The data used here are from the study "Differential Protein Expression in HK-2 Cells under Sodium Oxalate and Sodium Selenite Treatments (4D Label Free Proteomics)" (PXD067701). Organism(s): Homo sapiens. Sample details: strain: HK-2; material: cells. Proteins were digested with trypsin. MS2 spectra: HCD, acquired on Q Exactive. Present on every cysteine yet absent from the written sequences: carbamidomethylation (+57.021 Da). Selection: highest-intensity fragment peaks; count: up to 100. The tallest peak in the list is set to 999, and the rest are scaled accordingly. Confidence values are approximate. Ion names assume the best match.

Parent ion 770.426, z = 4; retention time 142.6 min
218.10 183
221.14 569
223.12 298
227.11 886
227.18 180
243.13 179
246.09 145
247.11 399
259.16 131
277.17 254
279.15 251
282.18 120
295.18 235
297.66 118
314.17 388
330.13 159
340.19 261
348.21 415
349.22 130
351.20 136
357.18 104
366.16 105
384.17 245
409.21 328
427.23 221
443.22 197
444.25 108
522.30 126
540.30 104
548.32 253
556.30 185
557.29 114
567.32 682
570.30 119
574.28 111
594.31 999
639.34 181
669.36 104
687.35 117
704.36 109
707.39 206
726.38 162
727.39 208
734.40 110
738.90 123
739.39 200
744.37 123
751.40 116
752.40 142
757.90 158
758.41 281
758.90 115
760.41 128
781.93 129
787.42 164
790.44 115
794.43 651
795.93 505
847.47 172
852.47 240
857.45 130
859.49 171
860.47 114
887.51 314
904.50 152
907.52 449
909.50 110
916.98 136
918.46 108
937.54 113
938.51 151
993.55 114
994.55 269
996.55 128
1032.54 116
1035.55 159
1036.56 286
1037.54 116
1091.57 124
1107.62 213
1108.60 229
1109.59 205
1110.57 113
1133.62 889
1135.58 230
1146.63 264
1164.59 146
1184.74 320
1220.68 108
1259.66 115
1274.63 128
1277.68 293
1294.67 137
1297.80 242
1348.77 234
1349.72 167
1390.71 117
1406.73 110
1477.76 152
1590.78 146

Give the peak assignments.
y2: 247.11
y3: 384.17
y5: 594.31
y5^2: 297.66
y6: 707.39
y7: 794.43
y8: 907.52
y9: 1036.56
y10: 1133.62
y10^2: 567.32
b3: 314.17
b5: 556.30
b6: 687.35
b7: 744.37
b8: 857.45
b11: 1220.68
b13^2: 738.90
b14^2: 795.93
b15^2: 852.47
b16^2: 916.98
y3-H2O: 366.16
b14-NH3^2: 787.42
internal EIP: 340.19
internal PIH: 348.21
internal NIE: 357.18
internal PEISL: 540.30

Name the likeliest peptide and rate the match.
IAELEMGLLHLQQNIEIPEISLPIHPM
P(correct): 0.99

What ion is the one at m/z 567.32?
m/z 567.32 is assigned as y10^2, that is, the last 10 residues (PEISLPIHPM), charge 2+.

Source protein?
Cytoplasmic dynein 1 heavy chain 1 (DYNC1H1, Q14204), residues 186 to 212.